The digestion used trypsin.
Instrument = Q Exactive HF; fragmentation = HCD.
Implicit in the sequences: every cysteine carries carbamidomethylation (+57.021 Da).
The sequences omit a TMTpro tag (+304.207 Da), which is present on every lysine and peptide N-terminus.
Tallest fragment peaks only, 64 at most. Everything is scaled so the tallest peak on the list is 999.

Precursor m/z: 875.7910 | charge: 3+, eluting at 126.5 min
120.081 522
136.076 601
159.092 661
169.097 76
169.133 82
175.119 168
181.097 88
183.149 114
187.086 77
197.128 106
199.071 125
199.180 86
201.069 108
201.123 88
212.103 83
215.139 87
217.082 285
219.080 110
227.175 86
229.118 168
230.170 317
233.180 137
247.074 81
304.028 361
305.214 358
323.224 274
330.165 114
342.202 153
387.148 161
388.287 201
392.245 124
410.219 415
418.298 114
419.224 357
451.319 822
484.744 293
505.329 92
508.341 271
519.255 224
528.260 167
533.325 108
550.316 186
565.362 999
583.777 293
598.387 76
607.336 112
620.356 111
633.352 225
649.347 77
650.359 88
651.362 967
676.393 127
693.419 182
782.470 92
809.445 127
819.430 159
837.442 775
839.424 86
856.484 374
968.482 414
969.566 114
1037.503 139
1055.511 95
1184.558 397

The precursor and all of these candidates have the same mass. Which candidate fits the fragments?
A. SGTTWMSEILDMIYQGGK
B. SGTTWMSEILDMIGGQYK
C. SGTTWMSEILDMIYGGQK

Candidate A.

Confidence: very strong
Assignments: 136.076 (imm. Y), 159.092 (imm. W), 199.071 (SE-H2O internal), 199.180 (IL-CO internal), 201.069 (MS-H2O internal), 201.123 (LD-CO internal), 217.082 (SE internal), 219.080 (MS internal), 227.175 (IL internal), 229.118 (LD internal), 247.074 (DM internal), 305.214 (tag ion), 330.165 (SEI internal), 342.202 (ILD internal), 392.245 (b1+), 451.319 (y1+), 508.341 (y2+), 550.316 (b3+), 565.362 (y3+), 633.352 (b4-H2O+), 651.362 (b4+), 676.393 (y4-NH3+), 693.419 (y4+), 809.445 (a5+), 819.430 (b5-H2O+), 837.442 (b5+), 856.484 (y5+), 968.482 (b6+), 969.566 (y6+), 1037.503 (b7-H2O+), 1055.511 (b7+), 1184.558 (b8+)